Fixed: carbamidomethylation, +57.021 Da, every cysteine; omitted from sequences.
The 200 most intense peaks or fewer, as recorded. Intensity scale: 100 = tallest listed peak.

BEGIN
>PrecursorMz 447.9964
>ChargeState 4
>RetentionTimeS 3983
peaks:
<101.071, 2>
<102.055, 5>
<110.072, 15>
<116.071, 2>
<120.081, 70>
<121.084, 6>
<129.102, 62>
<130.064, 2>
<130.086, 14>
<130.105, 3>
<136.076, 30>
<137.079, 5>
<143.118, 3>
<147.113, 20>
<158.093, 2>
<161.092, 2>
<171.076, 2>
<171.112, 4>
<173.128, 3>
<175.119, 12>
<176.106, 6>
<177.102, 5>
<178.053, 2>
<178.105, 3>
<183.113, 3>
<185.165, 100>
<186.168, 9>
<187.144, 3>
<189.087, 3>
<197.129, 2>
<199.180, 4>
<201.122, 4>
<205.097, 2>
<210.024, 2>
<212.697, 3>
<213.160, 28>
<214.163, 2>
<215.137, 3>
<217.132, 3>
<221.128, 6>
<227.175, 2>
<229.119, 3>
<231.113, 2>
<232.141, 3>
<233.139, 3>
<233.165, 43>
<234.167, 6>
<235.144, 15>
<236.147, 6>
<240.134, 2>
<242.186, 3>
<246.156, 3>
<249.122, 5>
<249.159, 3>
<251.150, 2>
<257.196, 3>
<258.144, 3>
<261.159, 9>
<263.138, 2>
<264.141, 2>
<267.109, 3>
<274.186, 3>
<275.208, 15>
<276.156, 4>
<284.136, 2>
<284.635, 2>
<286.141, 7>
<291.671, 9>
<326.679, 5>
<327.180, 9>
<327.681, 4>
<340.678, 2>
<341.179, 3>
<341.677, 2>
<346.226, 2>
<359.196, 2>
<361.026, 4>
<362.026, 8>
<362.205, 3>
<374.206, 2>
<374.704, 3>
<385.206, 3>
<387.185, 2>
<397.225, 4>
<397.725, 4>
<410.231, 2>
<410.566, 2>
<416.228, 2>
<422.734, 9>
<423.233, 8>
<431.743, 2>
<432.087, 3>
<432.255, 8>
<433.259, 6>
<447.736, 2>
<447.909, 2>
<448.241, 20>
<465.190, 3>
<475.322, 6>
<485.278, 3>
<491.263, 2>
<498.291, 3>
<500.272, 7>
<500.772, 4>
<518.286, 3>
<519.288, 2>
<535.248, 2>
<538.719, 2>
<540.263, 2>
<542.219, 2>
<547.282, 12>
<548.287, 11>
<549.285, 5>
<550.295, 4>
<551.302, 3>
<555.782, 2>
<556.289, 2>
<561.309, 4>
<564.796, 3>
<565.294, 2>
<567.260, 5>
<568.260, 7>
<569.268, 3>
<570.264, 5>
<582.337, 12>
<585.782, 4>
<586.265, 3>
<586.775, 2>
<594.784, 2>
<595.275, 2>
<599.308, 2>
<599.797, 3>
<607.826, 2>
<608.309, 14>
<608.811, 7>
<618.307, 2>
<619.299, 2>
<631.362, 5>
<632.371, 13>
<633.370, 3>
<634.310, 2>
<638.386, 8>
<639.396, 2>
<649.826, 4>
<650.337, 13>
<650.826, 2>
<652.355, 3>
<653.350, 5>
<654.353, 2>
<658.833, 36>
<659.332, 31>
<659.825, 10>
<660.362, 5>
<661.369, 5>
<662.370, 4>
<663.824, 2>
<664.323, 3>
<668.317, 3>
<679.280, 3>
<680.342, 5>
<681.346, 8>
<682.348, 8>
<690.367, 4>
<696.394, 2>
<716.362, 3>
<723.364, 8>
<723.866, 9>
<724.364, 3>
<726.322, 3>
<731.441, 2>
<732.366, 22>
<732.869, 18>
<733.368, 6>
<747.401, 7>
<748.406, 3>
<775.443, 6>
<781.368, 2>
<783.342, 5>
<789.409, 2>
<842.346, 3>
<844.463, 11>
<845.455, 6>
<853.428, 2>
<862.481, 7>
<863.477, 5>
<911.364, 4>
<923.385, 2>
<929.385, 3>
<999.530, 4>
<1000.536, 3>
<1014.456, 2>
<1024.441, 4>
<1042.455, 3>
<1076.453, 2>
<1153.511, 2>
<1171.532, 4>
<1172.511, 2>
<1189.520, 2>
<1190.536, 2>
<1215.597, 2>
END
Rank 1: LVLFTSEHSHYSIKK (secure)
Calculated monoisotopic mass: 1787.9570 Da
Mass error: -0.3 ppm
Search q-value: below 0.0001
Protein: Glutamate decarboxylase 1 (Gad1, P48318)
Location: 281-295
Neutral mass: 1787.956 Da
Stretches of unproven order: L1-V2, S12-I13
Fragment matches: Imm-E at 102.055, Imm-H at 110.072, Imm-F at 120.081, Imm-F isotope at 121.084, y1-H2O at 129.102, y1-NH3 at 130.086, y1-H2O isotope at 130.105, Imm-Y at 136.076, Imm-Y isotope at 137.079, y1 at 147.113, internal TS-CO at 161.092, internal TS-H2O at 171.076, internal SI-CO at 173.128, internal SI-H2O at 183.113, a2 at 185.165, a2 isotope at 186.168, internal TS at 189.087, internal SI at 201.122, b2 at 213.160, b2 isotope at 214.163, internal FT-CO at 221.128, internal FT-H2O at 231.113, internal LF-CO at 233.165, internal LF-CO isotope at 234.167, internal IK at 242.186, internal FT at 249.122, y2-H2O at 257.196, internal LF at 261.159, internal EH at 267.109, y2 at 275.208, internal LFT at 362.205, y7-H2O^2+ at 422.734, y7-H2O^2+ isotope at 423.233, y7^2+ at 431.743, y4 at 475.322, y8-H2O^2+ at 491.263, y8^2+ at 500.272, y8^2+ isotope at 500.772, y9-H2O^2+ at 555.782, y9-H2O^2+ isotope at 556.289, y9^2+ at 564.796, y9^2+ isotope at 565.294, y10-H2O^2+ at 599.308, y10-NH3^2+ at 599.797, y10^2+ at 608.309, y10^2+ isotope at 608.811, y5 at 638.386, y11-H2O^2+ at 649.826, y11^2+ at 658.833, y11^2+ isotope at 659.332, y12-H2O^2+ at 723.364, y12-H2O^2+ isotope at 723.866, y12-H2O^2+ 2nd isotope at 724.364, y12^2+ at 732.366, y12^2+ isotope at 732.869, y12^2+ 2nd isotope at 733.368, y6 at 775.443, y7-H2O at 844.463, y7-NH3 at 845.455, y7 at 862.481, y7 isotope at 863.477, y8 at 999.530, y8 isotope at 1000.536, y10 at 1215.597

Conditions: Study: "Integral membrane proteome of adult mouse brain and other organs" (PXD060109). The sample was sourced from Mus musculus. Sample details: genotype: wild type; material: forebrain; extract: integral membrane fraction (carbonate-extracted); time: adult. The enzyme used for digestion was trypsin.